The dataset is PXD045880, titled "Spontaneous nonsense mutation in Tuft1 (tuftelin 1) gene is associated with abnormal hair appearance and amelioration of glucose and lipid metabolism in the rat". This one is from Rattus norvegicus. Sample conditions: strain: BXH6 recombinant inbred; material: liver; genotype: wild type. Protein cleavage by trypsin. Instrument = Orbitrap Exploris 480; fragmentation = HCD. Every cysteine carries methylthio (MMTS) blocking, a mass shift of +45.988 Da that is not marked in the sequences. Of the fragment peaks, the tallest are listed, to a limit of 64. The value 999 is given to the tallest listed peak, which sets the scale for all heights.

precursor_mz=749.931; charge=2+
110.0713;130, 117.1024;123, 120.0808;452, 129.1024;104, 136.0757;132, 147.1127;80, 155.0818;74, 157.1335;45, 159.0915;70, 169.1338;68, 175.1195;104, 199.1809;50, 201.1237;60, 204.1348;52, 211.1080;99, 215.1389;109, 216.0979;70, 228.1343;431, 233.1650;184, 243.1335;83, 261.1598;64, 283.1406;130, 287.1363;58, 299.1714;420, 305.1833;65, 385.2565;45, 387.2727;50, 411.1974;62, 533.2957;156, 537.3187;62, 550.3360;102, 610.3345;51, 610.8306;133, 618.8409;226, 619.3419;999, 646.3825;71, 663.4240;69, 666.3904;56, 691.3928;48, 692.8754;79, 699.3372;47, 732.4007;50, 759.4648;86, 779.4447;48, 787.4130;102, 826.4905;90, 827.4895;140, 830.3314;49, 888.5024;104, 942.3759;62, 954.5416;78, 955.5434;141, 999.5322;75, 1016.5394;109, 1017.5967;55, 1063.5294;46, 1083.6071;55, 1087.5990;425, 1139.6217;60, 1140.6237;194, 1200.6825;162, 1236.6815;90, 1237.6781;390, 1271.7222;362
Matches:
* VQAIAQELLDLTGK	99%
Formula: C66H115N17O22
Theoretical neutral mass: 1497.8403 Da
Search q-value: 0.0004
From protein: Albumin superfamily member 1 (Albfm1, F7FAY5)
Order not fixed by the main ion series: V1-Q2, A5-Q6, D10-L11
Peak identities: 147.1127 [y1], 204.1348 [y2], 305.1833 [y3], 533.2957 [y5], 646.3825 [y6], 759.4648 [y7], 888.5024 [y8], 1087.5990 [y10], 1200.6825 [y11], 1271.7222 [y12], 228.1343 [b2], 299.1714 [b3], 129.1024 [y1-H2O], 999.5322 [y9-NH3], 691.3928 [y13-H2O++], 211.1080 [b2-NH3]